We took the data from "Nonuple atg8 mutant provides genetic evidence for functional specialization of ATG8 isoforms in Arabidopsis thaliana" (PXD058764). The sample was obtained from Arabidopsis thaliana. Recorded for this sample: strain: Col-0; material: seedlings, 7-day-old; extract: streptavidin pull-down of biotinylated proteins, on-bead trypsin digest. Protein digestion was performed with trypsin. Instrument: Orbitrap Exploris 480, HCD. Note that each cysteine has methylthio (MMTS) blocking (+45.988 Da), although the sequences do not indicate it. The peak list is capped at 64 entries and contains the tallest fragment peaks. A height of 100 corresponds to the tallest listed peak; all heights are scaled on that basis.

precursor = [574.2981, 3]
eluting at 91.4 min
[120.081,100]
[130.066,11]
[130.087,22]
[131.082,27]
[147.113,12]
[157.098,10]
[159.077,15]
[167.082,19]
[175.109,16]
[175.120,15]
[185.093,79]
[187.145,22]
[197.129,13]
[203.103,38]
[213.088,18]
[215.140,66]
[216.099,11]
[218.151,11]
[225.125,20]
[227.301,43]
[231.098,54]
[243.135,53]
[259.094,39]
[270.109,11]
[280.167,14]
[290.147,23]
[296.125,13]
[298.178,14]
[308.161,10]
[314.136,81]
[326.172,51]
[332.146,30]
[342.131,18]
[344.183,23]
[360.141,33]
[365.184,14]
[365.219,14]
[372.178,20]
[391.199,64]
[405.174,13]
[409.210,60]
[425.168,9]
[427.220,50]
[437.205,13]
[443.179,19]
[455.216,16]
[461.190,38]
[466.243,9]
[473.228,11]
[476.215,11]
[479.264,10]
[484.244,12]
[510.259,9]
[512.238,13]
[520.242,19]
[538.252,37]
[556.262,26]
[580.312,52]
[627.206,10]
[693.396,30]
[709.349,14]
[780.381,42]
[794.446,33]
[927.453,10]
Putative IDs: {"SAGLHGWAFTLTNFAK": "very strong, 99%"}
PTMs: none | Molecular formula: C81H117N21O21 | Bond coverage: 12 of 15 | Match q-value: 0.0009 | Observed mass: 1719.872 Da | Residues the ladder does not order: S1-A2, L4-H5, G6-W7
Fragment annotation:
y1 147.11
y2 218.15
y3 365.22
y4 479.26
y5 580.31
y6 693.40
y7 794.45
b2 159.08
b3 216.10
b5 466.24
b7 709.35
b8 780.38
b9 927.45
y1-17 130.09
a2 131.08
immonium F 120.08